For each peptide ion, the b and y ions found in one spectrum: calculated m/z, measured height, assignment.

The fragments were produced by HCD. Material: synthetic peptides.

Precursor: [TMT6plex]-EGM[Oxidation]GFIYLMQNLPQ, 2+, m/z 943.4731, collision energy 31
147.076 / 13 (y1); 244.129 / 100 (y2); 357.213 / 3 (y3); 359.213 / 2 (b1); 767.360 / 9 (b5); 880.444 / 20 (b6); 1043.507 / 18 (b7); 1156.591 / 17 (b8)
1287.631 / 8 (b9); 1415.690 / 3 (b10); 1529.733 / 10 (b11); 1642.817 / 5 (b12)

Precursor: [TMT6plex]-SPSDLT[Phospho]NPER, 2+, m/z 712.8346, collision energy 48
175.119 / 100 (y1); 317.202 / 59 (b1); 401.214 / 26 (y3); 501.287 / 12 (b3); 515.257 / 8 (y4); 616.314 / 47 (b4); 729.398 / 5 (b5)

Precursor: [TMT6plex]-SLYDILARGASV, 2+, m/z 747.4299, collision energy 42
118.086 / 3 (y1); 205.118 / 17 (y2); 317.202 / 51 (b1); 430.286 / 26 (b2); 489.278 / 6 (y5); 560.315 / 7 (y6); 581.345 / 8 (b8²⁺); 593.350 / 12 (b3)
609.856 / 3 (b9²⁺); 645.374 / 1 (b10²⁺); 673.399 / 6 (y7); 688.890 / 5 (b11²⁺); 708.377 / 100 (b4); 786.483 / 42 (y8); 821.461 / 38 (b5); 901.510 / 7 (y9)
934.545 / 13 (b6); 1005.582 / 6 (b7); 1064.573 / 8 (y10); 1177.658 / 6 (y11)

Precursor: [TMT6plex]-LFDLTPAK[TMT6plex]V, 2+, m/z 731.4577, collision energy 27
343.254 / 42 (b1); 475.344 / 9 (y2); 490.323 / 17 (b2); 546.381 / 2 (y3); 605.350 / 100 (b3); 643.434 / 66 (y4); 672.918 / 48 (b8²⁺); 718.434 / 24 (b4)
744.482 / 27 (y5); 819.481 / 40 (b5); 857.566 / 59 (y6); 972.593 / 12 (y7); 987.571 / 2 (b7); 1119.661 / 20 (y8)

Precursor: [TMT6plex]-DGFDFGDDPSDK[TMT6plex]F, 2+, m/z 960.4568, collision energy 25
345.197 / 20 (b1); 402.219 / 1 (b2); 523.344 / 50 (y2); 549.287 / 5 (b3); 638.371 / 2 (y3); 664.314 / 40 (b4); 811.382 / 6 (b5); 822.456 / 100 (y5)
868.404 / 2 (b6); 877.917 / 14 (b12²⁺); 937.483 / 31 (y6); 983.431 / 33 (b7); 1052.510 / 1 (y7); 1098.458 / 71 (b8); 1109.531 / 4 (y8); 1256.600 / 19 (y9)
1371.627 / 2 (y10); 1397.569 / 17 (b11); 1575.716 / 5 (y12)

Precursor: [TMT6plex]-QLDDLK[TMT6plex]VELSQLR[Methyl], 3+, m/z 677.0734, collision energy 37
189.135 / 45 (y1); 302.219 / 4 (y2); 358.229 / 28 (b1); 430.277 / 2 (y3); 471.313 / 8 (b2); 517.309 / 6 (y4); 586.340 / 54 (b3); 608.385 / 7 (y8²⁺)
630.393 / 15 (y5); 635.892 / 20 (b7²⁺); 664.927 / 100 (y9²⁺); 700.414 / 31 (b8²⁺); 701.367 / 52 (b4); 722.440 / 36 (y10²⁺); 756.956 / 11 (b9²⁺); 759.436 / 11 (y6)
779.954 / 10 (y11²⁺); 800.472 / 13 (b10²⁺); 814.451 / 6 (b5); 836.496 / 19 (y12²⁺); 858.504 / 12 (y7); 864.501 / 21 (b11²⁺); 921.043 / 9 (b12²⁺); 1171.709 / 4 (b6)
1215.762 / 1 (y8)